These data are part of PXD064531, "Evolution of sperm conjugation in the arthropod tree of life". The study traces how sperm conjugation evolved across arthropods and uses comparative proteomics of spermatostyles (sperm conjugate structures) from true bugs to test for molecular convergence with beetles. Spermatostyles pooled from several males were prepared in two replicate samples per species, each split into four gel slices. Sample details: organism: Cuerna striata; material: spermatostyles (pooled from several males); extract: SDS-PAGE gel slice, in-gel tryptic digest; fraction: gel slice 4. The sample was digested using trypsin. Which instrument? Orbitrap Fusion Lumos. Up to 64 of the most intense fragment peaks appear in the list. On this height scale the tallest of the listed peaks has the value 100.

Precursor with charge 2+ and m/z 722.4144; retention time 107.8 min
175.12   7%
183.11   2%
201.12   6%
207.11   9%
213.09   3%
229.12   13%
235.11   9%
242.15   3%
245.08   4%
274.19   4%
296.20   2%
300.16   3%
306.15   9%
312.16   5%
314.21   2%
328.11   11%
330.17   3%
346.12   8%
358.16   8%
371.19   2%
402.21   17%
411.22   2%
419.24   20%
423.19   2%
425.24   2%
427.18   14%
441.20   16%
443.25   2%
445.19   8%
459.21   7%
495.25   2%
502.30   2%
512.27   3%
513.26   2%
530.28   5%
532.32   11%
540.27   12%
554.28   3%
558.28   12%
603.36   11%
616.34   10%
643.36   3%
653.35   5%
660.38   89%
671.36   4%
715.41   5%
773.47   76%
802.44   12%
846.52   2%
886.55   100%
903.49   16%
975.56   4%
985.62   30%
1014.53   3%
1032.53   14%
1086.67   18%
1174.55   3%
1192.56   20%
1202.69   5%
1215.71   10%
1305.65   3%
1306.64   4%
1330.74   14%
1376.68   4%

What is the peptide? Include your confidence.
IDETVILGALPFR
Chance of being right: 99%

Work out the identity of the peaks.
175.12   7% y1
183.11   2% ?
201.12   6% a2
207.11   9% ?
213.09   3% ?
229.12   13% b2
235.11   9% ?
242.15   3% int(LGA)
245.08   4% int(DE)
274.19   4% ?
296.20   2% int(TVI-H2O)
300.16   3% ?
306.15   9% ?
312.16   5% ?
314.21   2% int(TVI)
328.11   11% int(DET-H2O)
330.17   3% a3
346.12   8% int(DET)
358.16   8% b3
371.19   2% ?
402.21   17% y3-NH3
411.22   2% ?
419.24   20% y3
423.19   2% ?
425.24   2% ?
427.18   14% ?
441.20   16% b4-H2O
443.25   2% int(ETVI)
445.19   8% int(DETV)
459.21   7% b4
495.25   2% ?
502.30   2% ?
512.27   3% ?
513.26   2% ?
530.28   5% a5
532.32   11% y4
540.27   12% b5-H2O
554.28   3% ?
558.28   12% b5
603.36   11% y5
616.34   10% ?
643.36   3% a6
653.35   5% b6-H2O
660.38   89% y6
671.36   4% b6
715.41   5% ?
773.47   76% y7
802.44   12% ?
846.52   2% ?
886.55   100% y8
903.49   16% ?
975.56   4% ?
985.62   30% y9
1014.53   3% ?
1032.53   14% ?
1086.67   18% y10
1174.55   3% ?
1192.56   20% ?
1202.69   5% ?
1215.71   10% y11
1305.65   3% ?
1306.64   4% ?
1330.74   14% y12
1376.68   4% ?

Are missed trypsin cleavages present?
The peptide contains none.

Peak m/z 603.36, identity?
The peak at m/z 603.36 is y5: the last 5 residues (ALPFR), charge 1+.

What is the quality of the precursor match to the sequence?
Since the calculated m/z is 722.4139, the error works out to +0.6 ppm.